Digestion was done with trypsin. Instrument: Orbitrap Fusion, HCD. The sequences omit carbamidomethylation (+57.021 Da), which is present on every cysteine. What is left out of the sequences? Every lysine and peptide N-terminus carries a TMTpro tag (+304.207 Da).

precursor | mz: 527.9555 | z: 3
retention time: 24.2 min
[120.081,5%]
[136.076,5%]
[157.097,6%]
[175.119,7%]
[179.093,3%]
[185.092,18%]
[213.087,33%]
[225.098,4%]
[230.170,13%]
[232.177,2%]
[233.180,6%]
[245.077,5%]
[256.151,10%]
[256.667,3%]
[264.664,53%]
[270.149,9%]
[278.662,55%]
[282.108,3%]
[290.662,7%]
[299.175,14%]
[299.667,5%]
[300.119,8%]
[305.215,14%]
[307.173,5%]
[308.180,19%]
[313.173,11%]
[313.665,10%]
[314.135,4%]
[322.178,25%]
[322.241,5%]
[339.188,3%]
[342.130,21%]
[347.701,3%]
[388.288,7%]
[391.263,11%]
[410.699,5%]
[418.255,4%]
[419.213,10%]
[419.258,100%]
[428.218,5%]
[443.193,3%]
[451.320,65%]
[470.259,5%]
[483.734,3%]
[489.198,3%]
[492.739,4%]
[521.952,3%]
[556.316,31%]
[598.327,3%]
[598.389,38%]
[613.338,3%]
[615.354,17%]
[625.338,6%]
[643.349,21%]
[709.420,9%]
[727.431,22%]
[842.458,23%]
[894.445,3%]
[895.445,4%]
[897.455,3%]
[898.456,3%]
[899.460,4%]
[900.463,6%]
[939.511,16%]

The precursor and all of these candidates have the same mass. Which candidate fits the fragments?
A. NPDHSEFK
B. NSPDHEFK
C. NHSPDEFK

Candidate C: NHSPDEFK. Tally of matched b and y ions: 6 for A, 6 for B and 13 for C.

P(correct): 99%
Peak labels: F immonium 120.081 | int(SP-CO) 157.097 | int(SP) 185.092 | int(PD) 213.087 | int(HS) 225.098 | int(DE) 245.077 | b2-NH3²⁺ 270.149 | b2²⁺ 278.662 | int(SPD-H2O) 282.108 | int(SPD) 300.119 | cleaved tag 305.215 | b3-H2O²⁺ 313.173 | b3-NH3²⁺ 313.665 | b3²⁺ 322.178 | int(PDE) 342.130 | a1 391.263 | b5-H2O²⁺ 419.213 | b1 419.258 | b5²⁺ 428.218 | y1 451.320 | y5²⁺ 470.259 | b6-H2O²⁺ 483.734 | int(PDEF) 489.198 | b6²⁺ 492.739 | precursor-H2O³⁺ 521.952 | b2 556.316 | y2 598.389 | a3 615.354 | b3-H2O 625.338 | b3 643.349 | y3-H2O 709.420 | y3 727.431 | y4 842.458 | y5 939.511